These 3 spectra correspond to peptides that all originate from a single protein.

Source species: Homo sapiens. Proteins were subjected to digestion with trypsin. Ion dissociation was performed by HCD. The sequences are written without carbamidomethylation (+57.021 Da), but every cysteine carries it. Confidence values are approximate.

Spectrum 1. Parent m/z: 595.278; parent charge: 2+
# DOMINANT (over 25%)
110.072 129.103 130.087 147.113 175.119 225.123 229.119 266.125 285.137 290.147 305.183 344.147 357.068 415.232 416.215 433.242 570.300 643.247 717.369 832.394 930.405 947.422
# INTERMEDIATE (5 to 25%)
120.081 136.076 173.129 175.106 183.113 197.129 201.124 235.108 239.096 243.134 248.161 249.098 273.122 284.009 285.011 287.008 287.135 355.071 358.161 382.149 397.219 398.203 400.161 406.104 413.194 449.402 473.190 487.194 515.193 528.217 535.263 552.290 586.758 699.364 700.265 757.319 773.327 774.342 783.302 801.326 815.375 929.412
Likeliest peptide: (ac)-SIDDFHQGTK
Probability: 0.99
Interpreted peaks: 110.072: H immonium | 120.081: F immonium | 129.103: y1-H2O | 130.087: y1-NH3 | 147.113: y1 | 201.124: internal ID-CO | 225.123: b2-H2O | 229.119: internal ID | 243.134: b2 | 248.161: y2 | 266.125: internal HQ | 285.137: internal FH | 287.135: internal QGT | 305.183: y3 | 344.147: internal IDD | 358.161: b3 | 400.161: internal DFH | 413.194: internal FHQ | 415.232: y4-H2O | 416.215: y4-NH3 | 433.242: y4 | 473.190: b4 | 515.193: internal DDFH | 552.290: y5-H2O | 570.300: y5 | 699.364: y6-H2O | 717.369: y6 | 757.319: b6 | 815.375: y7-NH3 | 832.394: y7 | 929.412: y8-H2O | 930.405: y8-NH3 | 947.422: y8

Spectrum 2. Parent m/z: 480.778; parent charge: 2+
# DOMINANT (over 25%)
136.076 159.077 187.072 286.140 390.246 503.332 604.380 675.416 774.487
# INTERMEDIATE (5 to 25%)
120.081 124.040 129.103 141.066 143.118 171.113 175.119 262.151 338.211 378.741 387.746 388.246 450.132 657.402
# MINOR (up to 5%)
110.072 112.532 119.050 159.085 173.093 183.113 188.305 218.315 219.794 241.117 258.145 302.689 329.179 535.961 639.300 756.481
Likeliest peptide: GEVATLKSR
Probability: 0.99
Interpreted peaks: 143.118: internal VA-CO | 159.077: a2 | 171.113: internal VA | 173.093: internal AT | 175.119: y1 | 187.072: b2 | 258.145: a3 | 262.151: y2 | 286.140: b3 | 338.211: y6++ | 378.741: y7-H2O++ | 387.746: y7++ | 390.246: y3 | 503.332: y4 | 604.380: y5 | 657.402: y6-H2O | 675.416: y6 | 756.481: y7-H2O | 774.487: y7

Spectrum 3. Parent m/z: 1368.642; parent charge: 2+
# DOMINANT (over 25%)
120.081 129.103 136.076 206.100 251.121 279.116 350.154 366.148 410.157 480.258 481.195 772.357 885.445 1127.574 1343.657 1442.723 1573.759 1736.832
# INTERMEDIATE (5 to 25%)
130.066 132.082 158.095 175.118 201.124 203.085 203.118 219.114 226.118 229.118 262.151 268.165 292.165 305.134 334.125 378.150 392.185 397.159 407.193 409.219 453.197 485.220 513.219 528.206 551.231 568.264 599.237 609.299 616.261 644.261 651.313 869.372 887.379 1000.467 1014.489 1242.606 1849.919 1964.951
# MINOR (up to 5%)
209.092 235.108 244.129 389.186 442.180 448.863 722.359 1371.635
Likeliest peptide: MFMAYKDLYMVTDLELYEAFSR
Probability: 0.99
Interpreted peaks: 120.081: F immonium | 136.076: Y immonium | 158.095: y1-NH3 | 175.118: y1 | 201.124: internal VT | 203.085: internal MA | 219.114: internal AF | 229.118: internal DL | 235.108: internal AY | 244.129: internal KD | 251.121: a2 | 262.151: y2 | 279.116: b2 | 292.165: internal YK | 350.154: internal FMA | 366.148: internal MAY | 392.185: internal DLY | 407.193: internal YKD | 409.219: y3 | 410.157: b3 | 453.197: a4 | 480.258: y4 | 481.195: b4 | 513.219: internal FMAY | 609.299: y5 | 616.261: a5 | 644.261: b5 | 772.357: b6 | 869.372: b7-H2O | 885.445: y7 | 887.379: b7 | 1000.467: b8 | 1014.489: y8 | 1127.574: y9 | 1242.606: y10 | 1343.657: y11 | 1442.723: y12 | 1573.759: y13 | 1736.832: y14 | 1849.919: y15 | 1964.951: b16

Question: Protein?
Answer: Dihydropyrimidinase (DPYS, Q14117).

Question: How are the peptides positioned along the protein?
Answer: SIDDFHQGTK (79-88), MFMAYKDLYMVTDLELYEAFSR (160-181), GEVATLKSR (495-503).

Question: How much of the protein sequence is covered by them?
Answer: They cover 41 of 519 residues (8%).